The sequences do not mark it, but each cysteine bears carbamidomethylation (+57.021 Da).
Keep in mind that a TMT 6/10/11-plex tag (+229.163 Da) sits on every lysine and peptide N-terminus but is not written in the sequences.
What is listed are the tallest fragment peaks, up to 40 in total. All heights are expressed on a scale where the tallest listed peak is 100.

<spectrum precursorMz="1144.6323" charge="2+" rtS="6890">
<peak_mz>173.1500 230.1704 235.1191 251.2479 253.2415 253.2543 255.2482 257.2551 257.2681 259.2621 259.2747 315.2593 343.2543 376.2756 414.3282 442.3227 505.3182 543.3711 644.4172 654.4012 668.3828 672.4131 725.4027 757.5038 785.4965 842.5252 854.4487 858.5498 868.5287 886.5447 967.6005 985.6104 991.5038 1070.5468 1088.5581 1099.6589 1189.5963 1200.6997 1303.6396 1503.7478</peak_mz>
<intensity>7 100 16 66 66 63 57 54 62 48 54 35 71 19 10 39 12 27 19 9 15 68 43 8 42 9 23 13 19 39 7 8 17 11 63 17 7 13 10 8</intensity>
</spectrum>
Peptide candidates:
1. LVTELTVNTPHEGYEK (prob. 99%)
Formula: C97[13C]8H168N22[15N]2O32
Intensity explained: 61%
Bonds covered: 15 of 15
Order taken from the database: none
Peak labels:
230.1704	tag ion
235.1191	internal-PH
315.2593	a1+
343.2543	b1+
376.2756	y1+
414.3282	a2+
442.3227	b2+
505.3182	y2+
543.3711	b3+
644.4172	a4+
654.4012	b4-H2O+
668.3828	y3+
672.4131	b4+
725.4027	y4+
757.5038	a5+
785.4965	b5+
854.4487	y5+
858.5498	a6+
868.5287	b6-H2O+
886.5447	b6+
967.6005	b7-H2O+
985.6104	b7+
991.5038	y6+
1070.5468	y7-H2O+
1088.5581	y7+
1099.6589	b8+
1189.5963	y8+
1200.6997	b9+
1303.6396	y9+

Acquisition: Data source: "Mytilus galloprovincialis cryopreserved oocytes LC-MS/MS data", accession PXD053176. Sample source (organism): Mytilus galloprovincialis. Recorded for this sample: material: oocytes; multiplexed conditions: seawater control, DMSO 1.5 M, ethylene glycol 1.5 M, each cryoprotectant with flash freezing or monitored slow freezing; fraction: 4. Proteins were subjected to digestion with trypsin. Run on LTQ Orbitrap Elite.